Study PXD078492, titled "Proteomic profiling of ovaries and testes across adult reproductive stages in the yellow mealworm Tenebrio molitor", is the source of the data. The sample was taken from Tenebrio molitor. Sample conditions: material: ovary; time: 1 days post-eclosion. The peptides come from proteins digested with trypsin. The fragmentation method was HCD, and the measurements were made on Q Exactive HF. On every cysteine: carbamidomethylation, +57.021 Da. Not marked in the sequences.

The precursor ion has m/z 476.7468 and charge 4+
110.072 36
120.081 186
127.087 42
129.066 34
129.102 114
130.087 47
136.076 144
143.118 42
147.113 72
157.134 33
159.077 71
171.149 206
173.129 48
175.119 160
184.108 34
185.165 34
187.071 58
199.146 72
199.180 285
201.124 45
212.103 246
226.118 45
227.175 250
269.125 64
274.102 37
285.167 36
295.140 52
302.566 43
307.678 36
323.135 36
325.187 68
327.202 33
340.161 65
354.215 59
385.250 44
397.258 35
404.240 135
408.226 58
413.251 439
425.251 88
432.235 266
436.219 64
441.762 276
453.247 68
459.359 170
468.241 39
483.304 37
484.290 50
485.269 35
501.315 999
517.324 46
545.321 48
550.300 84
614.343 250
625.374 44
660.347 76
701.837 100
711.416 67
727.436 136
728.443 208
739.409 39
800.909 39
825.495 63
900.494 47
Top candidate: RAGFIDASGEFQLDHIK, fairly confident
PTMs: none
Monoisotopic mass: 1902.9588 Da
Mass error: -0.4 ppm
Share of listed intensity explained: 17%
Bond coverage: 8 of 16
Precursor neutral mass: 1902.958 Da
Order not fixed by the main ion series: R1-G3, A7-E10, F11-Q12, L13-D14, H15-I16
Annotated peaks:
m/z 432.235: b(4)
m/z 120.081: Imm-F
m/z 404.240: a(4)
m/z 129.102: y(1)-18
m/z 660.347: b(6)
m/z 147.113: y(1)
m/z 545.321: b(5)
m/z 130.087: y(1)-17
m/z 900.494: y(7)
m/z 517.324: a(5)
m/z 625.374: y(5)
m/z 110.072: Imm-H
m/z 285.167: b(3)
m/z 397.258: y(3)